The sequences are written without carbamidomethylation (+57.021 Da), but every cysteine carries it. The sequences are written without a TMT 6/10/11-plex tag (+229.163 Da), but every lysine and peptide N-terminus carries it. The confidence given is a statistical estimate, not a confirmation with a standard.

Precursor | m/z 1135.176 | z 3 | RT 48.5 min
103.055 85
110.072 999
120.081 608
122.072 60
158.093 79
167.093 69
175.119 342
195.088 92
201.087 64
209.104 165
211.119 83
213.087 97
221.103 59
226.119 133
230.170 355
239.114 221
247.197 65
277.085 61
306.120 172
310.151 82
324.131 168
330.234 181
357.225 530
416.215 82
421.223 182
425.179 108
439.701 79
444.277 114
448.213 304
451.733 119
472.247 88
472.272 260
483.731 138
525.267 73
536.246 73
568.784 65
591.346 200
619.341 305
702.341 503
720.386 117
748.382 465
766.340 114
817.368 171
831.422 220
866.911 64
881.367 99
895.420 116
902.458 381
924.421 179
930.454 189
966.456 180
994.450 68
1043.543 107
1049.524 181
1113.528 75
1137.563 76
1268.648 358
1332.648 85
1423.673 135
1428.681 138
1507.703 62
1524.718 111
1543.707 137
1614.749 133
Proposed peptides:
1. QNFEM(ox)AFSSAETHADCPQLLDTEDM(ox)VR 99%
Formula: C139[13C]4H220N37[15N]O52S3
Intensity explained: 83%
Bonds covered: 13 of 26
Measured neutral mass: 3402.506 Da
Order not fixed by the main ion series: Q1-N2, S8-C16, P17-L19, T22-E23, M25-V26
Assigned peaks:
103.055 85 n/a
110.072 999 immonium H
120.081 608 immonium F
122.072 60 n/a
158.093 79 y1-NH3
167.093 69 n/a
175.119 342 y1
195.088 92 n/a
201.087 64 int. AE
209.104 165 int. HA
211.119 83 int. TH-CO
213.087 97 n/a
221.103 59 int. TH-H2O
226.119 133 int. PQ
230.170 355 whole tag
239.114 221 int. TH
247.197 65 n/a
277.085 61 int. EM(ox)
306.120 172 n/a
310.151 82 int. THA
324.131 168 int. HAD
330.234 181 a1
357.225 530 y3-CH4SO
416.215 82 n/a
421.223 182 y3
425.179 108 int. THAD
439.701 79 n/a
444.277 114 a2
448.213 304 n/a
451.733 119 n/a
472.247 88 n/a
472.272 260 b2
483.731 138 n/a
525.267 73 n/a
536.246 73 y4
568.784 65 n/a
591.346 200 a3
619.341 305 b3
702.341 503 y6-CH4SO
720.386 117 a4
748.382 465 b4
766.340 114 y6
817.368 171 y7-CH4SO
831.422 220 b5-CH4SO
866.911 64 n/a
881.367 99 y7
895.420 116 b5
902.458 381 b6-CH4SO
924.421 179 n/a
930.454 189 y8-CH4SO
966.456 180 b6
994.450 68 y8
1043.543 107 y9-CH4SO
1049.524 181 b7-CH4SO
1113.528 75 b7
1137.563 76 n/a
1268.648 358 y11-CH4SO
1332.648 85 y11
1423.673 135 b11-CH4SO
1428.681 138 y12-CH4SO
1507.703 62 n/a
1524.718 111 b12-CH4SO
1543.707 137 y13-CH4SO
1614.749 133 y14-CH4SO

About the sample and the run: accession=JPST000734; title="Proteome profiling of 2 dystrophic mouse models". Sample from Mus musculus. Sample conditions: strain: C57BL/6 background; material: tibialis anterior muscle; health: mixed: healthy and Duchenne muscular dystrophy models; time: 80 weeks of age; multiplexed genotypes: wild type, mdx, mdx52 (3 mice each); fraction: IEF fraction 17. Digest: trypsin. Instrument: Q Exactive; fragmentation: HCD.